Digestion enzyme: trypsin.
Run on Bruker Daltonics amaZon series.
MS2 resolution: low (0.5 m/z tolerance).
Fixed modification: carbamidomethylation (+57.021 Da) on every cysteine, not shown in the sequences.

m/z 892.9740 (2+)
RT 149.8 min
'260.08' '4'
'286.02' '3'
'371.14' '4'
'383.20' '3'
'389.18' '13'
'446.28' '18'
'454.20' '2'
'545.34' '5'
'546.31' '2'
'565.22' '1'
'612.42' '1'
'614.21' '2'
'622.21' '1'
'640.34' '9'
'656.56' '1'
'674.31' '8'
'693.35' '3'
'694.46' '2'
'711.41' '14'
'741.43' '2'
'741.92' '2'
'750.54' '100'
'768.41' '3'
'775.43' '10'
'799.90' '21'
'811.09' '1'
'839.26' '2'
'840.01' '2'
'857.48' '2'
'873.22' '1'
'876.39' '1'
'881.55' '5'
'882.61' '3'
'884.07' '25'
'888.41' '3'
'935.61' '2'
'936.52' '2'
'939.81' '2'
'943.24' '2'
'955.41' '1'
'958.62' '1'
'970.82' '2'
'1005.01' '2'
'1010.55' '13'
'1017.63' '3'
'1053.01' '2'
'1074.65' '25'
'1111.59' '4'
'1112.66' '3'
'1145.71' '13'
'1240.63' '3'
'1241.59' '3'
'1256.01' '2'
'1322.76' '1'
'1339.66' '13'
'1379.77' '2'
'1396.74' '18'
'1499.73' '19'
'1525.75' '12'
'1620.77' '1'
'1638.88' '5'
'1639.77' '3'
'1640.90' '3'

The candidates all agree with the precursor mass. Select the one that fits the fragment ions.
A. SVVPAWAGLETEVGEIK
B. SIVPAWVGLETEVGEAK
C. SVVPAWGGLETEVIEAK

(A)
Matching the b and y ions to the spectrum gives 26 for A, 3 for B and 9 for C.

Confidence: firm
Peak identities:
y_14++ 750.54
precursor-H2O++ 884.07
y_10 1074.65
y_15++ 799.90
y_14 1499.73
b_14 1396.74
y_4 446.28
b_7 711.41
b_13 1339.66
y_11 1145.71
y_3 389.18
b_10 1010.55
b_15 1525.75
y_7 775.43
b_6 640.34
y_6 674.31
y_5 545.34
b_16 1638.88
b_9 881.55
b_11 1111.59
y_2 260.08
y_3-H2O 371.14
b_16 isotope 1639.77
b_12 1240.63
b_12 isotope 1241.59
b_8 768.41
b_7-H2O 693.35
b_4 383.20
y_9 1017.63
b_9 isotope 882.61
b_11 isotope 1112.66
b_14-NH3 1379.77
b_7-H2O isotope 694.46
y_5 isotope 546.31